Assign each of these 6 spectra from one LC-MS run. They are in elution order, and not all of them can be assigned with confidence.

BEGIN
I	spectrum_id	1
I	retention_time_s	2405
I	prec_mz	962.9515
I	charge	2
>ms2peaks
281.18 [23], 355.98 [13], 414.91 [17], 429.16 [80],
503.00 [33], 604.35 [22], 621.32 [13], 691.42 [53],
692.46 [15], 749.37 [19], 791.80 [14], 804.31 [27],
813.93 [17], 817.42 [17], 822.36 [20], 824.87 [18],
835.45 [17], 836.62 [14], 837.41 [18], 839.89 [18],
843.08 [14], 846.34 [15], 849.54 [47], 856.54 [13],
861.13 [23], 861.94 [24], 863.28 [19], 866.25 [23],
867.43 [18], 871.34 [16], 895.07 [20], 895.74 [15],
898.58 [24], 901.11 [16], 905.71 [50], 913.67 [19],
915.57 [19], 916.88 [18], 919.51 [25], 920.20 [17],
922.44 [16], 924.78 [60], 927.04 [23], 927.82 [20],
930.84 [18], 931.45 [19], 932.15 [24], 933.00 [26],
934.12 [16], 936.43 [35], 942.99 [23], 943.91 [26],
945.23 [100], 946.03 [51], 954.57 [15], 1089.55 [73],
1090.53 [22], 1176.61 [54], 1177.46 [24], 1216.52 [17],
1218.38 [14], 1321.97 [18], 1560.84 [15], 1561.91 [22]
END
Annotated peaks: 604.35 -> y6+, 691.42 -> y7+ +S, 804.31 -> y8+ +L, 1089.55 -> y11+ +PST, 1176.61 -> y12+ +S, 621.32 -> b5+, 749.37 -> b6+ +Q, 429.16 -> y4-NH3+, 915.57 -> b8-H2O+, 1216.52 -> b11-H2O+, 1560.84 -> b15-H2O+, 905.71 -> y9+ or y17++, 692.46 -> y7+ 13C, 1090.53 -> y11+ 13C, 1177.46 -> y12+ 13C
Possible peptides: {"DIQM[+31.9898]TQSPSTLSASVGDR": "very low"}

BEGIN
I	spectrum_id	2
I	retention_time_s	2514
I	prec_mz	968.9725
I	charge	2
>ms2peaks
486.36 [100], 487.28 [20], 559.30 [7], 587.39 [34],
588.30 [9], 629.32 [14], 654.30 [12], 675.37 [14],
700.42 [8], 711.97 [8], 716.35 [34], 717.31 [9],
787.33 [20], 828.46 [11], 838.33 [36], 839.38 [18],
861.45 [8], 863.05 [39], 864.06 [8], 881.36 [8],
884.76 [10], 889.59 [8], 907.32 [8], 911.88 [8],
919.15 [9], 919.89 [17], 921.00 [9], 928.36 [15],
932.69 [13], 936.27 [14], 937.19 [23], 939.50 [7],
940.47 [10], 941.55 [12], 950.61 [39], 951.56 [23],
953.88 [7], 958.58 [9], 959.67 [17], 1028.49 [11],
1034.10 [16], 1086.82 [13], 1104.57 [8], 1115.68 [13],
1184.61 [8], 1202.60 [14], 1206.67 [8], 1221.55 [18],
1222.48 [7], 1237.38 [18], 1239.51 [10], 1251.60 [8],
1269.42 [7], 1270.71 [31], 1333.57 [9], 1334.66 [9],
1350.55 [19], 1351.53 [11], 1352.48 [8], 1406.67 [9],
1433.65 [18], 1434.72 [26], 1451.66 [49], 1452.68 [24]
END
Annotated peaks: 486.36 -> y4+, 587.39 -> y5+ +T, 700.42 -> y6+ +L, 828.46 -> y7+ +Q, 1221.55 -> y10+ +TM[+31.9898]E, 675.37 -> y11++ +Q, 1406.67 -> y12+ +G, 863.05 -> y15++ +GNM[+15.9949], 716.35 -> b7+, 1237.38 -> b11+, 1350.55 -> b12+ +L, 1451.66 -> b13+ +T, 939.50 -> y8-H2O+, 940.47 -> y8-NH3+, 1333.57 -> b12-NH3+, 1433.65 -> b13-H2O+, 1434.72 -> b13-NH3+, 487.28 -> y4+ 13C, 717.31 -> b7+ 13C, 1222.48 -> y10+ 13C, 1334.66 -> b12-NH3+ 13C, 1351.53 -> b12+ 13C, 1452.68 -> b13+ 13C
Possible peptides: {"VIGNM[+15.9949]GQTM[+31.9898]EQLTPELK": "high"}

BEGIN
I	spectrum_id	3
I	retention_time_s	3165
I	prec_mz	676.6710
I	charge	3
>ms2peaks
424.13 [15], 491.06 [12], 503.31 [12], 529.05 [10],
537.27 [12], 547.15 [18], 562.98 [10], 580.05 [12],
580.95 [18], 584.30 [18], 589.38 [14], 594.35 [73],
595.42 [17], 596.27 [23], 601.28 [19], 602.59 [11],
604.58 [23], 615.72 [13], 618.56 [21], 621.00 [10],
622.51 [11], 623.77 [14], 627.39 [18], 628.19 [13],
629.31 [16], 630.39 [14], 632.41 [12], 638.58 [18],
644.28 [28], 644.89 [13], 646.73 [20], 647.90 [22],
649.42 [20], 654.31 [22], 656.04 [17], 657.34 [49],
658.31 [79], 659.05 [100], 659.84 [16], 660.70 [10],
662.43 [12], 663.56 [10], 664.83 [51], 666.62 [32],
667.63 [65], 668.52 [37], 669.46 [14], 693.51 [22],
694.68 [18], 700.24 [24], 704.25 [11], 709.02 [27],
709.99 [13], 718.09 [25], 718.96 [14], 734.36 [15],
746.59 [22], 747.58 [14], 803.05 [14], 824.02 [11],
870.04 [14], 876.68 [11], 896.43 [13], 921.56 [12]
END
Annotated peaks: 424.13 -> y3+ +M[+31.9898]NK, 537.27 -> y4+ +L, 594.35 -> y5+ +G, 693.51 -> y6+ +V, 647.90 -> y11++, 734.36 -> b6+, 718.09 -> b12++, 803.05 -> b14++ +GL, 595.42 -> y5+ 13C
Possible peptides: {"FRSETITEEELVGLM[+31.9898]NK": "very low"}

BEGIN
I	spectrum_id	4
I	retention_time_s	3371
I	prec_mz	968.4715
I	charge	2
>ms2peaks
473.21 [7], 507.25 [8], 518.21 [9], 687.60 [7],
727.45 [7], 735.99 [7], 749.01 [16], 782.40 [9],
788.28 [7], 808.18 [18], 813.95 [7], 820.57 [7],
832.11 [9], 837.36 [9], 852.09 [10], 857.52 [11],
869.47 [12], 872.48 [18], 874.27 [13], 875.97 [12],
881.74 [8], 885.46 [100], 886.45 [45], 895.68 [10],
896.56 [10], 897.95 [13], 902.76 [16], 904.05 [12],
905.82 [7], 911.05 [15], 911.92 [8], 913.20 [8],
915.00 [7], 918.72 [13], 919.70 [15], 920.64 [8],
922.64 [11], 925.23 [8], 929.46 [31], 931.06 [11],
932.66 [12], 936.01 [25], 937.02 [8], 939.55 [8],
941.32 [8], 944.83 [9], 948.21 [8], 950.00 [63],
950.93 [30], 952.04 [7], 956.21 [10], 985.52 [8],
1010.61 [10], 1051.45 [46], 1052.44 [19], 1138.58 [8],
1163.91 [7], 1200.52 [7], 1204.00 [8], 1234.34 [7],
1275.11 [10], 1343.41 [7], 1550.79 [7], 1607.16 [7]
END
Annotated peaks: 473.21 -> y5+, 788.28 -> y8+ +VDT, 885.46 -> y9+ +P, 1200.52 -> y12+ +TDV, 837.36 -> b8+, 1051.45 -> b10+ +DV, 931.06 -> y18-H2O++, 886.45 -> y9+ 13C, 1052.44 -> b10+ 13C
Possible peptides: {"GLLSDSM[+31.9898]TDVPVDTGVAAR": "very low"}

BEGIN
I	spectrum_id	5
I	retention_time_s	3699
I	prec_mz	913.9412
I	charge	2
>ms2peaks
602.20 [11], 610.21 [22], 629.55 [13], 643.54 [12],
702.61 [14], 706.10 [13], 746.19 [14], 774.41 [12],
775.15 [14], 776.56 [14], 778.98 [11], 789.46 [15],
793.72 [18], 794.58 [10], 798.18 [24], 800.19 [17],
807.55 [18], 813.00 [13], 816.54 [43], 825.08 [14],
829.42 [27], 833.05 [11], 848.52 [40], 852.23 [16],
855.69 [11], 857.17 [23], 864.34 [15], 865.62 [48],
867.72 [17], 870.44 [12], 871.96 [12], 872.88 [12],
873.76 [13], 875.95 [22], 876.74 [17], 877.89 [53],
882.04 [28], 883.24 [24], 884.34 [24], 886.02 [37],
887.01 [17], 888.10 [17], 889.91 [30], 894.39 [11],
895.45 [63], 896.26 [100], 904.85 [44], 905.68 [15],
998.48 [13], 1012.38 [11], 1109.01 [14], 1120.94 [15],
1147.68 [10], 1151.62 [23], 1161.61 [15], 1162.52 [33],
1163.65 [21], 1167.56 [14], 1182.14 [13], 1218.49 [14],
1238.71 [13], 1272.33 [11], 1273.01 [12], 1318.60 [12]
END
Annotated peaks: -
Possible peptides: unassigned

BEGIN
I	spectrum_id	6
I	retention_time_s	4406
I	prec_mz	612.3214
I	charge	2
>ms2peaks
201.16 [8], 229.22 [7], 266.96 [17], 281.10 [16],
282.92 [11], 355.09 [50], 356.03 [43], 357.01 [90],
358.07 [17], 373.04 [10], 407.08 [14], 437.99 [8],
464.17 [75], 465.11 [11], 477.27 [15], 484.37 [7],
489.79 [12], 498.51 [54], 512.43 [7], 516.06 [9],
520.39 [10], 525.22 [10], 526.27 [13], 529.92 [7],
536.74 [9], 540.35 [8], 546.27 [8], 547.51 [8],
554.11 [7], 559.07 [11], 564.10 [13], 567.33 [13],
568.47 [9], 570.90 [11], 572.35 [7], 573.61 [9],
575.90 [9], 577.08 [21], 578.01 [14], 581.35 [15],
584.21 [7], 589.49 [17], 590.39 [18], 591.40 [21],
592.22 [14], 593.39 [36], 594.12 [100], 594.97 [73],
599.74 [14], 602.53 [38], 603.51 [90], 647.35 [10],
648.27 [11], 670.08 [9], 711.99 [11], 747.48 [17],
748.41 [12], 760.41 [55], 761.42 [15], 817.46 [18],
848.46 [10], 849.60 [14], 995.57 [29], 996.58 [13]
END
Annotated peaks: 407.08 -> y3+ +PM[+31.9898]K, 464.17 -> y4+ +G, 747.48 -> y7+ +GLI, 848.46 -> y8+ +T, 995.57 -> y9+ +F, 498.51 -> y9++, 229.22 -> b2+ +DI, 477.27 -> b4+ +FT, 647.35 -> b6+ +GL, 760.41 -> b7+ +I, 817.46 -> b8+ +G, 201.16 -> a2+, 603.51 -> prec-H2O++, 465.11 -> y4+ 13C, 761.42 -> b7+ 13C, 996.58 -> y9+ 13C
Possible peptides: {"DIFTGLIGPM[+31.9898]K": "high"}

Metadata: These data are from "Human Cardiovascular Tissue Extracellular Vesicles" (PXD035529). The peptides result from digestion with trypsin. Recorded with CID fragmentation (instrument: Orbitrap Fusion Lumos). Low-resolution MS/MS; allow 0.5 m/z on fragment masses.